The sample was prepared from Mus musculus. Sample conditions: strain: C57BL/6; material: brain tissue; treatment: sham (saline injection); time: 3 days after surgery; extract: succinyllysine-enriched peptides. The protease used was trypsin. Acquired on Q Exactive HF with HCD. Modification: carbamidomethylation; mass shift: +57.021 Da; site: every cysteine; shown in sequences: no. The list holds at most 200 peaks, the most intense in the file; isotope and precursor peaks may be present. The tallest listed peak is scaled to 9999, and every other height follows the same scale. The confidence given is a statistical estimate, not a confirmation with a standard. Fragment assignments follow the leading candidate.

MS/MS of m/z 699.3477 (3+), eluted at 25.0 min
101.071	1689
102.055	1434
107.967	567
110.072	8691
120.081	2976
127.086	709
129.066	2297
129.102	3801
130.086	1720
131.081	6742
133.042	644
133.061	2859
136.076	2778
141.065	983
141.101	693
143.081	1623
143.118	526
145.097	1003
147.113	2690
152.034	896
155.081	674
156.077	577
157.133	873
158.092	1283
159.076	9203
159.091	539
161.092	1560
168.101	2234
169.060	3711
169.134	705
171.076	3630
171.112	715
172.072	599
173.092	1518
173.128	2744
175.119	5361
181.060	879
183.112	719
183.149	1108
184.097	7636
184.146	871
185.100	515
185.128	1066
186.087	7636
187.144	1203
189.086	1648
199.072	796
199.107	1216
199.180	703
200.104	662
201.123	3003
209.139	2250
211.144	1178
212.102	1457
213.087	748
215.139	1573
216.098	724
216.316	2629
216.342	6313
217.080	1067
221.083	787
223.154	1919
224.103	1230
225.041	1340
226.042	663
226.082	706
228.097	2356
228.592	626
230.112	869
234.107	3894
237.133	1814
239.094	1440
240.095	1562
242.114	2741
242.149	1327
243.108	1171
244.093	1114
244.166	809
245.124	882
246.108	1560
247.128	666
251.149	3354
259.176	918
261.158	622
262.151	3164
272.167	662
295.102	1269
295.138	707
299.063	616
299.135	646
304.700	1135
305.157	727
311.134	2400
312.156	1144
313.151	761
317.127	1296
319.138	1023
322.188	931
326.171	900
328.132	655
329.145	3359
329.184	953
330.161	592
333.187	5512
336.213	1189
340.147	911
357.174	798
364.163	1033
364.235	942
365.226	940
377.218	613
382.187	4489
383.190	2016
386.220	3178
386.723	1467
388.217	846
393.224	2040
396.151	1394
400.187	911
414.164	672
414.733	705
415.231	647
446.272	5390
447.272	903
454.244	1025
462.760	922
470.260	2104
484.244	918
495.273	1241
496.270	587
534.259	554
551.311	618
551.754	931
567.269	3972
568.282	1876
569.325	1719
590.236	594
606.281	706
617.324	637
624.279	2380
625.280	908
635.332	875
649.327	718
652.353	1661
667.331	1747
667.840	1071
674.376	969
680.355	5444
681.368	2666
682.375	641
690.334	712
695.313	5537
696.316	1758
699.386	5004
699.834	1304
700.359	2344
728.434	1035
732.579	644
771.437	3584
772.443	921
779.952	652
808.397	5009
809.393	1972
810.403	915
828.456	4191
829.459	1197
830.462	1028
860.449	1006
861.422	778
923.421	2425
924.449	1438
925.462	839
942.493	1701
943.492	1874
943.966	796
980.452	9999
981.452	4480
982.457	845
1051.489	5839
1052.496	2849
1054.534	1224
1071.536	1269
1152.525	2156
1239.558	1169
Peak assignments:
m/z 101.07: Q immonium
m/z 102.06: E immonium
m/z 110.07: H immonium
m/z 158.09: a2
m/z 169.06: b2-NH3
m/z 175.12: y1
m/z 186.09: b2
m/z 245.12: y2-NH3
m/z 262.15: y2
m/z 317.13: b3
m/z 329.18: y5-NH3²⁺
m/z 333.19: y3
m/z 364.24: LHI internal
m/z 377.22: y6-H2O²⁺
m/z 382.19: MLH internal
m/z 383.19: GPK[Succinyl] internal
m/z 386.22: y6²⁺
m/z 386.72: y6²⁺ isotope
m/z 414.73: y7²⁺
m/z 415.23: y7²⁺ isotope
m/z 446.27: y4
m/z 447.27: y4 isotope
m/z 495.27: MLHI internal
m/z 567.27: b5
m/z 674.38: y5
m/z 680.36: b6
m/z 771.44: y6
m/z 772.44: y6 isotope
m/z 828.46: y7
m/z 829.46: y7 isotope
m/z 830.46: y7 2nd isotope
m/z 860.45: b8-H2O
m/z 861.42: b8-NH3
m/z 942.49: y8
m/z 943.49: y8 isotope
m/z 1071.54: y9
Interpretation: GQMLHIPTM[Oxidation]ENGPK[Succinyl]LASR
Confidence: 0.99
Modified residues: oxidation on M9 and succinylation on K14
Chemical formula: C88H146N26O29S2
Theoretical neutral mass: 2095.0190 Da
Mass error: +1.1 ppm
Bond coverage: 13 of 17
Organism: Mus musculus